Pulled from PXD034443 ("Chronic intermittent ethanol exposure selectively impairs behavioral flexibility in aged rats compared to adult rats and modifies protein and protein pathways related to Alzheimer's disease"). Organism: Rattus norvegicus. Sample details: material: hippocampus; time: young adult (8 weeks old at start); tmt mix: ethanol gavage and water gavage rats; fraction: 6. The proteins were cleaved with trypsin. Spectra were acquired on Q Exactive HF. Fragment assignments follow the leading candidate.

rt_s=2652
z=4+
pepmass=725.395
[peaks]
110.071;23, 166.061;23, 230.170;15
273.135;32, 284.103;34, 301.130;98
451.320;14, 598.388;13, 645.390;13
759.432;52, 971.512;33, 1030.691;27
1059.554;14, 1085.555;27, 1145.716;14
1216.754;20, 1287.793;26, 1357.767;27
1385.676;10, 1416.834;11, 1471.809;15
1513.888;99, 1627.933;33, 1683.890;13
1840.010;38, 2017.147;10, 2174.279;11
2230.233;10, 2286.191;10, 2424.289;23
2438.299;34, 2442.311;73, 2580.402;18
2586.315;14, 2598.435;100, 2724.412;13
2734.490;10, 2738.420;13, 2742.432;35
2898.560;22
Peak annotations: y_1 at 451.320; y_2 at 598.388; y_3 at 1030.691; y_4 at 1145.716; y_5 at 1216.754; y_6 at 1287.793; y_7 at 1416.834; y_8 at 1513.888; y_9 at 1627.933; y_11 at 1840.010; y_15 at 2598.435; b_2 at 301.130; b_6 at 1059.554; b_9 at 1385.676; a_2 at 273.135; parent at 2898.560; int. PDK[TMTpro] at 645.390; int. PDK[TMTpro]N at 759.432; int. PDK[TMTpro]NPD at 971.512; imm. H at 110.071
Ranked matches:
#1 YHPDK[TMTpro]NPDNPEAADK[TMTpro]FK[TMTpro] (0.99)
Modifications: a TMTpro tag on K5, a TMTpro tag on K15 and a TMTpro tag on K17
Molecular formula: C112[13C]21H203N27[15N]6O38
Theoretical neutral mass: 2897.5493 Da
Matched intensity: 62%
Bond coverage: 11 of 16
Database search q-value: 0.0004
Protein's organism: Rattus norvegicus
Measured neutral mass: 2897.551 Da
Order not fixed by the main ion series: Y1-H2, P3-N6, P7-D8